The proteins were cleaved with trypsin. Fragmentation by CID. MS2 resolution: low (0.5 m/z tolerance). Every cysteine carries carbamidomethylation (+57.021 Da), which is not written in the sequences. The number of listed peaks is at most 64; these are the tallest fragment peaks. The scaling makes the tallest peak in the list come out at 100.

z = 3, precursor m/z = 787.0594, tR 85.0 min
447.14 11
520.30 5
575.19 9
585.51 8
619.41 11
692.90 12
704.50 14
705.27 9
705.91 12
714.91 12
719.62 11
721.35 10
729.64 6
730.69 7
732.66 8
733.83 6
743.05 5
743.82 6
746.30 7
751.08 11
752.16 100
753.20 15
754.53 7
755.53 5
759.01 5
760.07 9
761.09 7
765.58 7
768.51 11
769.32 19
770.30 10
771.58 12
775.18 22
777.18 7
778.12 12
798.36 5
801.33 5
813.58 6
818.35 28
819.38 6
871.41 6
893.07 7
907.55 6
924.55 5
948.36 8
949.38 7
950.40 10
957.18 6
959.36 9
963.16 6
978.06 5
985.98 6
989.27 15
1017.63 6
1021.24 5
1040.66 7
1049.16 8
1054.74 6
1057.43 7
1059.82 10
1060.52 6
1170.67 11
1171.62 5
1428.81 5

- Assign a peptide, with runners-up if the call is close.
  LQSALADVTSAIEELNEQGQDK (99%)

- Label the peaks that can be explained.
  y4 = 447.14 | b11-H2O++ = 520.30 | y5 = 575.19 | y6 = 704.50 | b14-H2O++ = 705.91 | b14++ = 714.91 | b15++ = 771.58 | b8 = 798.36 | y7-NH3 = 801.33 | y7 = 818.35 | y7 iso1 = 819.38 | b17++ = 893.07 | b18++ = 957.18 | b11 = 1057.43 | y20++ = 1059.82 | y9 = 1060.52 | b12 = 1170.67 | b12 iso1 = 1171.62 | b14 = 1428.81

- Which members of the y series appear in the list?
  y4, y5, y6, y7, y9 and y20.

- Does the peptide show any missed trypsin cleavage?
  None.

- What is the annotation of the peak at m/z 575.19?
  For m/z 575.19, the assignment is y5: the last 5 residues (QGQDK), charge 1+.